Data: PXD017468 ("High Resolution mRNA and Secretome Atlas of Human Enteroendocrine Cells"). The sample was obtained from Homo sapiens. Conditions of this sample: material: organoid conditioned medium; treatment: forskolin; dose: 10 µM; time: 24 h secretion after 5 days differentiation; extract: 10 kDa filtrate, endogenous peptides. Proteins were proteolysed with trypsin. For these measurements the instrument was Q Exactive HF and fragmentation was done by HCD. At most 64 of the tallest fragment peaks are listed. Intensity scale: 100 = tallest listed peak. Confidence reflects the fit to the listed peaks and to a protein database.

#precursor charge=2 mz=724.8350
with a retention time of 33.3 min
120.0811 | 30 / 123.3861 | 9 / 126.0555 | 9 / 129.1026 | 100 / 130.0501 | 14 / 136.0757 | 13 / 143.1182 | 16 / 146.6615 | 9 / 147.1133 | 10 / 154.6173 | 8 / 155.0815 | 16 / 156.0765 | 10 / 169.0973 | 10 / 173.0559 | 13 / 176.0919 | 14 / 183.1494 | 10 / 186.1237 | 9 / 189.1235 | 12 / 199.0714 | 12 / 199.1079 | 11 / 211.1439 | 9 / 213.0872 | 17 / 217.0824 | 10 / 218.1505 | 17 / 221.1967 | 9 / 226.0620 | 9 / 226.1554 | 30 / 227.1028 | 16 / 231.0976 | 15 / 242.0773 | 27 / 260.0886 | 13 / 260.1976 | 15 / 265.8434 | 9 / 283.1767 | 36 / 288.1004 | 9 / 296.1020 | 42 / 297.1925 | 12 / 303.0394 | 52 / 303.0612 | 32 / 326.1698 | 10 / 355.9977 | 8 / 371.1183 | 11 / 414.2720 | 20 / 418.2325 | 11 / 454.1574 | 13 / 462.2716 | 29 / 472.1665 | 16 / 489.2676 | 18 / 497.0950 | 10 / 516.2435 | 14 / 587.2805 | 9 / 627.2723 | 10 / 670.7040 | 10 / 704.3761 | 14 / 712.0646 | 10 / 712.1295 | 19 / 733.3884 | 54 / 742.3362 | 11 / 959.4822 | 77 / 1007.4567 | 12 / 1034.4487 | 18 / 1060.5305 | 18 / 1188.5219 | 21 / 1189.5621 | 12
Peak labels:
120.0811  immonium F
129.1026  y1-H2O
147.1133  y1
173.0559  b2
218.1505  y2
242.0773  b3-H2O
260.0886  b3
371.1183  b4-H2O
418.2325  y4
472.1665  b5-H2O
489.2676  y5
516.2435  int PFAAE
587.2805  int PFAAEA
733.3884  y7
959.4822  y9
1060.5305  y10
1189.5621  y11
Best candidate: DGSETPEPFAAEAK
Chance of being right: 99%
Molecular formula: C62H93N15O25 | Calculated monoisotopic mass: 1447.6467 Da | Error: +6.0 ppm | Matched intensity: 39% | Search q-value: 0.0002 | Protein match: Staphylococcal nuclease domain-containing protein 1 (SND1, Q7KZF4) | Specificity: one end was not made by the enzyme